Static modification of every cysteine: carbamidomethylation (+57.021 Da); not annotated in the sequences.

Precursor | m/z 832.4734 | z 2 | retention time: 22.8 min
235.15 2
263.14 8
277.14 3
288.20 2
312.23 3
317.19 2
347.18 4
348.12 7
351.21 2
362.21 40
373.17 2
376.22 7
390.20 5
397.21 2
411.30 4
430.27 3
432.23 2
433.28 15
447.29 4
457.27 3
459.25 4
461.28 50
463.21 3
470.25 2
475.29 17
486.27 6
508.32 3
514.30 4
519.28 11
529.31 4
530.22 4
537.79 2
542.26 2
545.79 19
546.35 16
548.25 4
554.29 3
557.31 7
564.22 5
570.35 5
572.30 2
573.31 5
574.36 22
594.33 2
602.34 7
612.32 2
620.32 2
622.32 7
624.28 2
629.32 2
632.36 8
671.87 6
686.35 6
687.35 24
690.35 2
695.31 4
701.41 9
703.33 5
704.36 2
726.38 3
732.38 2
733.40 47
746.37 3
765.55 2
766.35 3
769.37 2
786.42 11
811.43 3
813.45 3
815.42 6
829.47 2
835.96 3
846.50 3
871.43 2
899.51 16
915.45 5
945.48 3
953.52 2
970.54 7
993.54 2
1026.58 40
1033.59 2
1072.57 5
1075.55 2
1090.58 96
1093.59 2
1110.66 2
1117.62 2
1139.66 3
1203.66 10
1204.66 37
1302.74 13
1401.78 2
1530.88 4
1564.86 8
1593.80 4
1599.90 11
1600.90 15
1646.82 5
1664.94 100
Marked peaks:
362.21  b3
373.17  y3-H2O
376.22  internal YVL
433.28  a4
461.28  b4
519.28  y4
545.79  y9++
574.36  b5
602.34  y10++
632.36  y5
733.40  y6
829.47  y7-NH3
846.50  y7
993.54  y8
1026.58  y9-CH4SO
1072.57  y9-H2O
1090.58  y9
1203.66  y10
1302.74  y11
1564.86  y13
Top candidate: VVYVLPM[Oxidation]LTIKEDK (prob. 0.85); or VYVVLPM[Oxidation]LTIKEDK (prob. 0.15)
The peaks leave doubt about the order of one residue pair.
PTMs: oxidation on M7
Formula: C77H130N16O22S
Precursor mass error: +3.4 ppm
Matched intensity: 45%
Backbone bonds with an ion: 9 of 13
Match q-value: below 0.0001
Source protein: Leucine--tRNA ligase, cytoplasmic (Lars1, Q8BMJ2)
Residues: 373-386
Taxon: Mus musculus
Precursor neutral mass: 1662.932 Da
Order not fixed by the main ion series: V2-Y3, K11-K14

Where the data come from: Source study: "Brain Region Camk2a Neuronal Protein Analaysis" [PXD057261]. The sample comes from Mus musculus. The protein sample was treated with trypsin for digestion. Instrument for these spectra: timsTOF Pro.